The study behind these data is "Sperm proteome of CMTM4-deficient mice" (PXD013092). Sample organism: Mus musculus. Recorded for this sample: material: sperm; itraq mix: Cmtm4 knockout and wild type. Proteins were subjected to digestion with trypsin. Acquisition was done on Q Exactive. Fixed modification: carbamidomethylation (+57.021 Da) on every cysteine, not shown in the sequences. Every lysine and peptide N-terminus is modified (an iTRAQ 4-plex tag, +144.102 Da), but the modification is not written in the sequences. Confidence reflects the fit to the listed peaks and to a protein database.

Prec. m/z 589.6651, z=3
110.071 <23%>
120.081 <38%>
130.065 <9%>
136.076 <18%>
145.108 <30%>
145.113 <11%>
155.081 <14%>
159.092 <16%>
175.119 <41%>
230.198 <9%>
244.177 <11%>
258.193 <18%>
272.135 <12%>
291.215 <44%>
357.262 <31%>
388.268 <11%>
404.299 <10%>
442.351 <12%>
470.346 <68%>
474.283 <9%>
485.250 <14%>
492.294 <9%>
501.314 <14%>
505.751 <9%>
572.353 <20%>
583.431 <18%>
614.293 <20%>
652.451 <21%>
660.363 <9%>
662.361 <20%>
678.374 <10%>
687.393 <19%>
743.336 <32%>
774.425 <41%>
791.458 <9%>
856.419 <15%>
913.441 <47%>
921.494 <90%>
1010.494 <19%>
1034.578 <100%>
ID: VLLLSSPGLEEFYR (near certain)
Modifications: only the fixed ones; Formula: C80[13C]3H131N18[15N]O23; Matched intensity: 47%; Measured neutral mass: 1765.973 Da
Identified fragments:
b3	470.346
y7	913.441
y1	175.119
immonium F	120.081
y5	743.336
b2	357.262
intact tag	145.108
b5-18	652.451
y4	614.293
y8	1010.494
b4	583.431
immonium Y	136.076
y6	856.419
internal PG	155.081
y3	485.250
a3	442.351
b1	244.177
y8^2	505.751